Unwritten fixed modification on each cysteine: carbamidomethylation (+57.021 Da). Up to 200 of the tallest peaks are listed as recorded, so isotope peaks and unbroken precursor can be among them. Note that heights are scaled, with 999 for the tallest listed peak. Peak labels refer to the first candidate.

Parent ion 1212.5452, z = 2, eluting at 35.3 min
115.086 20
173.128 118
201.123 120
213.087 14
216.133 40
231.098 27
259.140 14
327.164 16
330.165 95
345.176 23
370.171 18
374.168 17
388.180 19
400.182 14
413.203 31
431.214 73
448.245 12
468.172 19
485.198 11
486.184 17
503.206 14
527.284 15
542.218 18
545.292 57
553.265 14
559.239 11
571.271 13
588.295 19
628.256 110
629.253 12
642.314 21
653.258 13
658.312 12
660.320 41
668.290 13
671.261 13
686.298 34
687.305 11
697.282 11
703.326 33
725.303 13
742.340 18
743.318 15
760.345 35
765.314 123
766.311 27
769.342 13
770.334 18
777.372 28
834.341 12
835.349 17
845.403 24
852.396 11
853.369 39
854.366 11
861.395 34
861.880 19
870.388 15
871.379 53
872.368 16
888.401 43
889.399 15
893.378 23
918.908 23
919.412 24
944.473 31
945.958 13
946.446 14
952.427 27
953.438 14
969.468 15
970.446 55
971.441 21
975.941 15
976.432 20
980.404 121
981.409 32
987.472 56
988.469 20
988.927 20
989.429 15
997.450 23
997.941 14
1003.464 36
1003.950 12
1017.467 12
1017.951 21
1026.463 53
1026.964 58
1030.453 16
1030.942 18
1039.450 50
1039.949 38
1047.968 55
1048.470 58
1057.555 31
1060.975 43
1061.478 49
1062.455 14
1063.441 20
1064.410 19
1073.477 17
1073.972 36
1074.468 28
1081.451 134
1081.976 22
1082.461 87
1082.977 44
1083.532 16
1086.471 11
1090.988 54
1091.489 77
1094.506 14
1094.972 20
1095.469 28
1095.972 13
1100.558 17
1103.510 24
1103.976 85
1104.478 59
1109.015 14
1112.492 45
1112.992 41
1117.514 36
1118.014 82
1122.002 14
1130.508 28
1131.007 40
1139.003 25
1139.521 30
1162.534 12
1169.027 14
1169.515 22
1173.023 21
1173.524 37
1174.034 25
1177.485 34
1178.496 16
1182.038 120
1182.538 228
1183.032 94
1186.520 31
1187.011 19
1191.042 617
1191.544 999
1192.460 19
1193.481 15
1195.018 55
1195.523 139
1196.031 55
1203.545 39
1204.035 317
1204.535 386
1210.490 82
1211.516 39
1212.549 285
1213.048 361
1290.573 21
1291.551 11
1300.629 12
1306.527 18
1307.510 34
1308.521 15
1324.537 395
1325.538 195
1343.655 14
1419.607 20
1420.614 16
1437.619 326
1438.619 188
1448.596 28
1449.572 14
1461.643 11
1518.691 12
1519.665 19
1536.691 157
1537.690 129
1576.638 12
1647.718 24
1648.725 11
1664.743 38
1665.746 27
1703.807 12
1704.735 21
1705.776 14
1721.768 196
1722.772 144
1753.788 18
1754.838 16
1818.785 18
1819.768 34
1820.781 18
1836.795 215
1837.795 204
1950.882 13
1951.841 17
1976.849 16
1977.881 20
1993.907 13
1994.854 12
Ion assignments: y5 628.256; y6 +H 765.314; y7 +Q 893.378; y8 +S 980.404; y9 +T 1081.451; y10 +E 1210.490; y11 +N 1324.537; y12 +I 1437.619; y13 +V 1536.691; y14 +Q 1664.743; y15 +G 1721.768; y15++ 861.395; y16 +D 1836.795; y16++ 918.908; y17++ +R(cit) 997.450; y18++ +T 1047.968; y19++ +E 1112.492; b2 +TV 201.123; b3 +E 330.165; b4 +T 431.214; b5 +R(cit) 588.295; b6 +D 703.326; b7 +G 760.345; b8 +Q 888.401; b9 +V 987.472; b10 +I 1100.558; y9-H2O 1063.441; y11-H2O 1306.527; y11-NH3 1307.510; y12-H2O 1419.607; y13-H2O 1518.691; y13-NH3 1519.665; y14-NH3 1647.718; y15-NH3 1704.735; y16-H2O 1818.785; y16-NH3 1819.768; y17-NH3 1976.849; y17-NH3++ 988.927; y18-NH3++ 1039.450; y19-NH3++ 1103.976; b4-H2O 413.203; b5-NH3 571.271; b6-NH3 686.298; b7-H2O 742.340; b7-NH3 743.318; b8-H2O 870.388; b8-NH3 871.379; b9-H2O 969.468; b9-NH3 970.446; b10-NH3 1083.532; b19-H2O++ 1073.477; b19-NH3++ 1073.972; b20-NH3++ 1130.508; a2 173.128; p-H2O++ 1203.545; p-NH3++ 1204.035; p++ 1212.549; internal-ET-H2O 213.087; internal-ET 231.098; internal-TR(cit) 259.140; internal-ETR(cit)-H2O 370.171; internal-TR(cit)D 374.168; internal-ETR(cit) 388.180; internal-DGQV 400.182; internal-ETR(cit)D 503.206; b6-NH3 13C 687.305; y6 13C 766.311; b8 13C 889.399; y16++ 13C 919.412; y8 13C 981.409; b9 13C 988.469; y17-NH3++ 13C 989.429; y18-NH3++ 13C 1039.949; y18++ 13C 1048.470; b19-NH3++ 13C 1074.468; y9 13C 1082.461; y19-NH3++ 13C 1104.478; y19++ 13C 1112.992; b20-NH3++ 13C 1131.007; p-NH3++ 13C 1204.535; p++ 13C 1213.048; y11-NH3 13C 1308.521; y11 13C 1325.538; y12-H2O 13C 1420.614; y12 13C 1438.619; y13 13C 1537.690; y14-NH3 13C 1648.725; y14 13C 1665.746; y15 13C 1722.772; y16-NH3 13C 1820.781; y16 13C 1837.795
Shortlist:
* TVETR(cit)DGQVINETSQHHDDLE (0.99)
Molecular formula: C98H154N30O42 | Calculated mass: 2423.0837 Da | Mass error: -3.2 ppm | Matched intensity: 58% | Protein match: Vimentin (VIM, P08670) | Protein positions: 446-466 | Precursor neutral mass: 2423.076 Da | Order not fixed by the main ion series: T1-V2, H17-E21

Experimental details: Sample from Homo sapiens. Ion dissociation was performed by HCD.